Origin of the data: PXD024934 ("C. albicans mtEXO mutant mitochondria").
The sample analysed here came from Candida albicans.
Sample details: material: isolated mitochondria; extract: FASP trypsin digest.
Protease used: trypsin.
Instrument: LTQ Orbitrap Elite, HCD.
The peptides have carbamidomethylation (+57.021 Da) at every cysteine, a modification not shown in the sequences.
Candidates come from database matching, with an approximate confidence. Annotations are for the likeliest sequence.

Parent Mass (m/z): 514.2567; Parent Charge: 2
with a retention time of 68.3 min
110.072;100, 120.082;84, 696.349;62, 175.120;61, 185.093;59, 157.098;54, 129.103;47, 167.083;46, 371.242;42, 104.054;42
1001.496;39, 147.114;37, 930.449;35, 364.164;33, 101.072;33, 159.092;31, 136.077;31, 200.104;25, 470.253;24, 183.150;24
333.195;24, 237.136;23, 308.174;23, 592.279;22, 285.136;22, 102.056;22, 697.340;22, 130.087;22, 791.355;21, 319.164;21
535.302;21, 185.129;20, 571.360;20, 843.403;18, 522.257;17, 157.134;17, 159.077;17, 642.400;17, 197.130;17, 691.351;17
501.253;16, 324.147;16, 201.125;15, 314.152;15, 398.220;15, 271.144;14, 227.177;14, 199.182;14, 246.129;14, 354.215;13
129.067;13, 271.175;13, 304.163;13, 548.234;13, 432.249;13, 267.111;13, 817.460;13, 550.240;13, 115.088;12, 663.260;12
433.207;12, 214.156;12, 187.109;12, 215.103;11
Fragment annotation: 147.114 is y1 +K; 333.195 is y2 +W; 470.253 is y3 +H; 696.349 is y5 +PE; 930.449 is y7 +SF; 185.093 is b2 +PS; 129.103 is y1-H2O; 130.087 is y1-NH3; 167.083 is b2-H2O; 314.152 is b3-H2O; 157.098 is a2; 364.164 is int PEH; 550.240 is int PEHW; 102.056 is Imm-E; 110.072 is Imm-H; 120.082 is Imm-F; 159.092 is Imm-W
Peptide: PSFPEHWK
Certainty: very strong
Formula: C50H66N12O12 | Calculated mass: 1026.4923 Da | Mass error: +6.4 ppm | Matched intensity: 43% | From protein: Small ribosomal subunit protein mS35 (CAALFM_C103280WA, Q5AI30)